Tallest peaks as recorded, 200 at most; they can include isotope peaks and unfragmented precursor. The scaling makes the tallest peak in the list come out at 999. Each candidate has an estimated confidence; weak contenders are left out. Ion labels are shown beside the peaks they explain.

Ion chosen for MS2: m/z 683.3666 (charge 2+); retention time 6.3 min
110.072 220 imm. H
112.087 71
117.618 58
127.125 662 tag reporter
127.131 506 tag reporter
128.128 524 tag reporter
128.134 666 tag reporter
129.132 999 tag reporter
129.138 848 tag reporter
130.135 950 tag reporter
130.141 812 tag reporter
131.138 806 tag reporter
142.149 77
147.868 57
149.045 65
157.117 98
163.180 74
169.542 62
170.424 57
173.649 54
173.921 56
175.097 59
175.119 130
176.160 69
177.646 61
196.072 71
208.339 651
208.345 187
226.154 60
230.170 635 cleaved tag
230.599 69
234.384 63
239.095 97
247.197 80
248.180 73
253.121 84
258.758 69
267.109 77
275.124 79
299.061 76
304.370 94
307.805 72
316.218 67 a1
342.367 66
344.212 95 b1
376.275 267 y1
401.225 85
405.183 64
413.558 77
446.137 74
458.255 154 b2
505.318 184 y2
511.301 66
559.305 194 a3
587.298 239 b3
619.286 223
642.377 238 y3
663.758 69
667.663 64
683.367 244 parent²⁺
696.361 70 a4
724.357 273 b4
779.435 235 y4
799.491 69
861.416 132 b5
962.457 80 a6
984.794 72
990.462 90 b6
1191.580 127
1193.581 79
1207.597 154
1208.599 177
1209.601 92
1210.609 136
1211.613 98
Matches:
1. [TMT6plex]-NNEHHEK[TMT6plex] (99%)
PTMs: a TMT 6/10/11-plex tag on the N-terminus and a TMT 6/10/11-plex tag on K7 | Mass error: -1.2 ppm | Explained intensity: 68% | Cleavages seen: 6 of 6 | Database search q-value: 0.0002 | Source protein: Inositol 1,4,5-trisphosphate-gated calcium channel ITPR3 (ITPR3, Q14573) | Organism: Homo sapiens

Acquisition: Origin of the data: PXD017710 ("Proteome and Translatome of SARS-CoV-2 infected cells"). Species sampled: Homo sapiens. Sample conditions: run type: fraction series; material: cells; fraction: 1. Proteolysis was carried out with trypsin. The fragmentation method was HCD, and the measurements were made on Q Exactive HF.